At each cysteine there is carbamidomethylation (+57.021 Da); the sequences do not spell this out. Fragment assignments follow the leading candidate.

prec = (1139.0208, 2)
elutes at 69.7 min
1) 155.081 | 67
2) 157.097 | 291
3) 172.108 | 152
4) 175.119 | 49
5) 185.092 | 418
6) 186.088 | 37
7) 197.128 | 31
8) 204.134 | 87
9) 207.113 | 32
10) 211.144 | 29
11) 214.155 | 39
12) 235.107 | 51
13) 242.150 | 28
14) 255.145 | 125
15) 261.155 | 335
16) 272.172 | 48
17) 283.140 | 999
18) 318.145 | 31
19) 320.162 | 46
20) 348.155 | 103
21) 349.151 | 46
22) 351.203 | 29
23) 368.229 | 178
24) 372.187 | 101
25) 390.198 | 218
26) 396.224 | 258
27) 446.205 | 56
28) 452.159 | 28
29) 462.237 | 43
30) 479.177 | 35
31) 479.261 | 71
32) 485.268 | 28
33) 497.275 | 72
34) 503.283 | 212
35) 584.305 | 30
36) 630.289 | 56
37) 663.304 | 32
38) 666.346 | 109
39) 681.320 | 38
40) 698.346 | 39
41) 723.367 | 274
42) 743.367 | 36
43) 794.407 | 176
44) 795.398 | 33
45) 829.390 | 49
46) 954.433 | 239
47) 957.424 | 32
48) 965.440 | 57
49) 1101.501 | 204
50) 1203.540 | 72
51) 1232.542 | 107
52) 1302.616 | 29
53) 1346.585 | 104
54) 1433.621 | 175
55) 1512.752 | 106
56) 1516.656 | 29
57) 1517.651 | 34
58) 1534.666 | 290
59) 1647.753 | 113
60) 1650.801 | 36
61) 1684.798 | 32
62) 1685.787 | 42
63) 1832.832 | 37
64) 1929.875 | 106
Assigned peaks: 204.134 [y(2)] | 261.155 [y(3)] | 390.198 [y(4)] | 503.283 [y(5)] | 666.346 [y(6)] | 723.367 [y(7)] | 794.407 [y(8)] | 954.433 [y(9)] | 1101.501 [y(10)] | 1232.542 [y(11)] | 1346.585 [y(12)] | 1433.621 [y(13)] | 1534.666 [y(14)] | 1647.753 [y(15)] | 1832.832 [y(17)] | 1929.875 [y(18)] | 965.440 [y(18)^2+] | 185.092 [b(2)] | 348.155 [b(3)] | 630.289 [b(6)] | 743.367 [b(7)] | 372.187 [y(4)-H2O] | 485.268 [y(5)-H2O] | 1516.656 [y(14)-H2O] | 1517.651 [y(14)-NH3] | 157.097 [a(2)] | 320.162 [a(3)] | 155.081 [int. PG] | 186.088 [int. GQ] | 207.113 [int. AY-CO] | 214.155 [int. QI-CO] | 235.107 [int. AY] | 242.150 [int. QI] | 283.140 [int. PGQ] | 318.145 [int. YPG] | 396.224 [int. PGQI] | 446.205 [int. YPGQ] | 452.159 [int. CAGY] | 497.275 [int. PGQIT] | 584.305 [int. PGQITS]
Top hit: [+26.0157]-SAYPGQITSNMFCAGYLEGGK, fair

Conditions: Sample conditions: organism: marine metagenome; setting: surface seawater, about 6 m depth, South Pacific Ocean. Digestion enzyme: trypsin. Setup: Q Exactive HF, HCD.